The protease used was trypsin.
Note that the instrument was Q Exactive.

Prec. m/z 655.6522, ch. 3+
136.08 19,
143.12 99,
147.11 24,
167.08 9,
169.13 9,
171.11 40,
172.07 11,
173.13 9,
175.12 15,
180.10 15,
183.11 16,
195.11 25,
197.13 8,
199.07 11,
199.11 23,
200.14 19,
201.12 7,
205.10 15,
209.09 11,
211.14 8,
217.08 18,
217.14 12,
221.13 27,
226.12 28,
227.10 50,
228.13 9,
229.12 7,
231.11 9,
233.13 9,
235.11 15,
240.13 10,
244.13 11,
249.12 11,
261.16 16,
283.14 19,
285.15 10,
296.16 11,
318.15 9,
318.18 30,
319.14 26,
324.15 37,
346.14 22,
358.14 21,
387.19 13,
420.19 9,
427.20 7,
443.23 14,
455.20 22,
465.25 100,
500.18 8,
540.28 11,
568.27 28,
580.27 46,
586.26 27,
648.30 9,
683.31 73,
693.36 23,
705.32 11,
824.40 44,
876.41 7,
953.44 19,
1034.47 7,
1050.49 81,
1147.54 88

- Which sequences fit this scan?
  AVDTFGNIPPEMIDFGNK - confident, 99%

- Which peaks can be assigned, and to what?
  143.12	a2
147.11	y1
171.11	b2
172.07	int(GN)
195.11	int(PP)
199.07	int(DT-H2O)
199.11	int(PE-CO)
200.14	int(NI-CO)
201.12	int(ID-CO)
205.10	int(FG)
209.09	int(PE-H2O)
211.14	int(IP)
217.08	int(DT)
221.13	int(TF-CO)
227.10	int(PE)
228.13	int(NI)
229.12	int(ID)
231.11	int(TF-H2O)
233.13	y4++
244.13	y2-NH3
249.12	int(TF)
261.16	y2
285.15	int(GNI)
318.18	y3
319.14	int(FGN)
324.15	int(PPE)
358.14	int(PEM)
387.19	b4
420.19	int(TFGN)
455.20	int(PPEM)
465.25	y4
580.27	y5
586.26	int(PEMID)
683.31	int(PPEMID)
693.36	y6
705.32	b7
824.40	y7
953.44	y8
1050.49	y9
1147.54	y10

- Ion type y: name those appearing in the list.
  y1, y2, y3, y4, y5, y6, y7, y8, y9 and y10.

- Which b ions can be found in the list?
  b2, b4 and b7.